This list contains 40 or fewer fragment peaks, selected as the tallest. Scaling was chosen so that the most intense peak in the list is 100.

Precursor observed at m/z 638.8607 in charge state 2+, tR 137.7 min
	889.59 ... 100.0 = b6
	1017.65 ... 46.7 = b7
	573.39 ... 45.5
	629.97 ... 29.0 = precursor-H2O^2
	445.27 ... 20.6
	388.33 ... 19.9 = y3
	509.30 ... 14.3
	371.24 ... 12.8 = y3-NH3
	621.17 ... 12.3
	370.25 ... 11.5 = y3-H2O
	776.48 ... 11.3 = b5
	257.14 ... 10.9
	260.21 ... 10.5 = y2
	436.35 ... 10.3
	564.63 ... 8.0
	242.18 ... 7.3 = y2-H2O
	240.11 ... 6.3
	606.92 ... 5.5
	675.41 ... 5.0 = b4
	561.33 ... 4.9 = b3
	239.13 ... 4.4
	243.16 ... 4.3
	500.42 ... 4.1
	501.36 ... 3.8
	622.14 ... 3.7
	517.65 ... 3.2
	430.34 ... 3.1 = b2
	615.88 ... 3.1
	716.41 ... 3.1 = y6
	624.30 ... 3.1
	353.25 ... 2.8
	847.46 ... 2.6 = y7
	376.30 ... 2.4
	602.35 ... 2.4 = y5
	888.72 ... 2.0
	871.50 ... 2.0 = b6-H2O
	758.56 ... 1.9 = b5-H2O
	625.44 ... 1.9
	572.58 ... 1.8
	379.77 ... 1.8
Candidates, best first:
- (+229.16)-TVMNTIQQL, probability 0.99
Matched intensity: 61%
Bond coverage: 6 of 8
Source protein: Retinoblastoma-associated protein (RB1, P06400)
Location: 377-385
Observed mass: 1275.707 Da
Cleavage: one end was not made by the enzyme
Order not fixed by the main ion series: T1-V2, Q8-L9

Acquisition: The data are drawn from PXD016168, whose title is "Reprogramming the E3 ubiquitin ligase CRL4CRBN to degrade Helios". The analysed material came from Homo sapiens. Experimental condition: run type: fraction series; strain: Jurkat; material: cells; health: T-cell acute lymphoblastic leukemia cell line; time: 4 hours; tmt channels: vehicle (DMSO) x3, ALV1 1 µM, ALV2 1 µM; fraction: 7. Proteins were subjected to digestion with trypsin. Note that the data were acquired on Orbitrap Fusion Lumos with CID fragmentation. The fragment scans are low resolution (about ±0.5 m/z).